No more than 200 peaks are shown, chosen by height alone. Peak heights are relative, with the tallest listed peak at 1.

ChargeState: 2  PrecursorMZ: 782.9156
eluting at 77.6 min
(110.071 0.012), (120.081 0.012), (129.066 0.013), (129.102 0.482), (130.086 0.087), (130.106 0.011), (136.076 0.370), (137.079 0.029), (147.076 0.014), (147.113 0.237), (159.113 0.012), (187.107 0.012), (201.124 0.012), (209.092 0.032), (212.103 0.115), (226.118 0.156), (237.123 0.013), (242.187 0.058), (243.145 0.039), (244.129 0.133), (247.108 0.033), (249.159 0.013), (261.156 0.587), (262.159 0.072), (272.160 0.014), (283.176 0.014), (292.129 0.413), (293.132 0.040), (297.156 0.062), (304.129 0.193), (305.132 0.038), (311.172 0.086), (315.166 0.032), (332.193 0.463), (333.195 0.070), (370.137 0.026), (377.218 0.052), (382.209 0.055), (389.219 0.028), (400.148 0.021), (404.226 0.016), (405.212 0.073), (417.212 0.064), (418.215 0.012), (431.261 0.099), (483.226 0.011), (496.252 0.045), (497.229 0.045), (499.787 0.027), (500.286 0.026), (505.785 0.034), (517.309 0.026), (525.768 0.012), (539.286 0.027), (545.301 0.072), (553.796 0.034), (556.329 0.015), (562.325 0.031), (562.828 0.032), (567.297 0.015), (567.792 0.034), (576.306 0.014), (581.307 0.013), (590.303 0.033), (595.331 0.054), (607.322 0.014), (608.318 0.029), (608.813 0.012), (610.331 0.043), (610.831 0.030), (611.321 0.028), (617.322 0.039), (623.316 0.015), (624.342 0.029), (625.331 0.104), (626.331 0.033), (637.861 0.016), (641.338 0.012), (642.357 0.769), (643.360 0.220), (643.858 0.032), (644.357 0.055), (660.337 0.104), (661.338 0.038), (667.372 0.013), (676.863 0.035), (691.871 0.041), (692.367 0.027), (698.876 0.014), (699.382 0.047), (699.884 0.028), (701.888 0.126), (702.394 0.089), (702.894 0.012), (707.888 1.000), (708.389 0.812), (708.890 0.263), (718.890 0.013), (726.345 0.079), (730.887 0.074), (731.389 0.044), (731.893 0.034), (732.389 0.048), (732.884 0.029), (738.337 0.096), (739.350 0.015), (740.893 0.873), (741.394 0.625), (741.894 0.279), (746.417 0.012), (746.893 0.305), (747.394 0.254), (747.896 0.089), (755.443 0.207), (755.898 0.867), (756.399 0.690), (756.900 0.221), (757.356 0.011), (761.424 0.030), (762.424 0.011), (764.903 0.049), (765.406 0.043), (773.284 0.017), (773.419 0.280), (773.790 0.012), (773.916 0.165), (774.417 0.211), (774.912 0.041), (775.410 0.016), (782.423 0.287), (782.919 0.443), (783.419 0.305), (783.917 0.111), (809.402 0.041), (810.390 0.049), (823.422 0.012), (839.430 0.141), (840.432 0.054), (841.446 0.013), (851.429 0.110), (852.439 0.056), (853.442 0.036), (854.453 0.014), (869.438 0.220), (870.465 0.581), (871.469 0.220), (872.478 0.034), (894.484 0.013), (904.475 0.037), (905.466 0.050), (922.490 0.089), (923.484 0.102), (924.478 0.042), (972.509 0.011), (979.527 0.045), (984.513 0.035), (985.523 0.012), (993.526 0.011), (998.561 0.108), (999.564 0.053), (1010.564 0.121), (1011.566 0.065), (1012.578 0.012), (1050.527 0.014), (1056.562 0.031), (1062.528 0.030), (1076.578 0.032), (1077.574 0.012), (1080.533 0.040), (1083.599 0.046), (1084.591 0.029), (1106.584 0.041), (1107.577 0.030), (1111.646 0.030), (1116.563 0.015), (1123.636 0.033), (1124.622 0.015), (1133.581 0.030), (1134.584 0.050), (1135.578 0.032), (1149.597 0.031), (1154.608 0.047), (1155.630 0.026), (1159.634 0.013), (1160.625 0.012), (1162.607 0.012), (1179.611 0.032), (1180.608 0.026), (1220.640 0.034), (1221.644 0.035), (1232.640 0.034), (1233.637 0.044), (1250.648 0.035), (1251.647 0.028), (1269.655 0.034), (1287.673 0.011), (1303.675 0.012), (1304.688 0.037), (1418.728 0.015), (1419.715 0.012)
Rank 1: unassigned
Precursor neutral mass: 1563.817 Da

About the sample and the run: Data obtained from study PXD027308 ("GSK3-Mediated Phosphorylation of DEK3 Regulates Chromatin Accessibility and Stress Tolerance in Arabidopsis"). Material from Arabidopsis thaliana was analysed. Experimental condition: material: seedling nuclei; time: 10 days old; genotype: DEK3-GFP wild type; treatment: GFP immunoprecipitation; extract: anti-GFP pull-down of cross-linked nuclear extract. Proteins were proteolysed with trypsin. Spectra were recorded on Q Exactive using HCD fragmentation.